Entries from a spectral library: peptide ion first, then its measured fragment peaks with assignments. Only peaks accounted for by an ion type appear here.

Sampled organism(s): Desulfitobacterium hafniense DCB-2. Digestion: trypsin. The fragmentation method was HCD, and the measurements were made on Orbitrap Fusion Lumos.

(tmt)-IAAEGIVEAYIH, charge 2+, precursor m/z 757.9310
102.056; 4.4 = imm E
110.072; 40.2 = imm H
136.077; 32.2 = imm Y
156.078; 100.0 = y1+
201.125; 2.0 = internal-VE-CO
229.120; 10.0 = internal-VE
230.172; 32.1 = whole tag
251.152; 5.5 = y2-H2O+
258.110; 2.4 = internal-AEG
269.163; 18.3 = y2+
300.158; 4.6 = internal-EGI
315.262; 7.8 = a1+
343.257; 19.2 = b1+
371.196; 2.6 = internal-AEGI
386.298; 2.5 = a2+
414.295; 14.4 = b2+
432.228; 3.5 = y3+
485.333; 16.8 = b3+
586.381; 3.6 = a4+
614.376; 22.7 = b4+
671.398; 75.5 = b5+
766.474; 2.8 = b6-H2O+
784.482; 87.7 = b6+
855.555; 5.1 = a7+
883.551; 36.5 = b7+
984.599; 5.0 = a8+
1012.595; 56.9 = b8+
1055.633; 2.6 = a9+
1083.632; 38.1 = b9+
1218.699; 7.6 = a10+
1246.696; 9.5 = b10+
Confidence in the match: 0.99

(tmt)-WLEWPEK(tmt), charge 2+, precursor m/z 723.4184
159.093; 5.6 = imm W
199.109; 3.3 = internal-PE-CO
227.104; 6.6 = internal-PE
230.172; 100.0 = whole tag
376.279; 40.7 = y1+
388.257; 13.1 = a1+
416.253; 26.4 = b1+
501.342; 5.2 = a2+
505.322; 2.9 = y2+
529.338; 18.4 = b2+
602.375; 51.6 = y3+
630.385; 7.8 = a3+
658.380; 37.9 = b3+
788.454; 15.4 = y4+
816.465; 7.0 = a4+
844.460; 12.8 = b4+
899.486; 3.4 = y5-H2O+
917.498; 5.2 = y5+
1030.581; 11.3 = y6+
1070.554; 2.5 = b6+
Confidence in the match: 0.99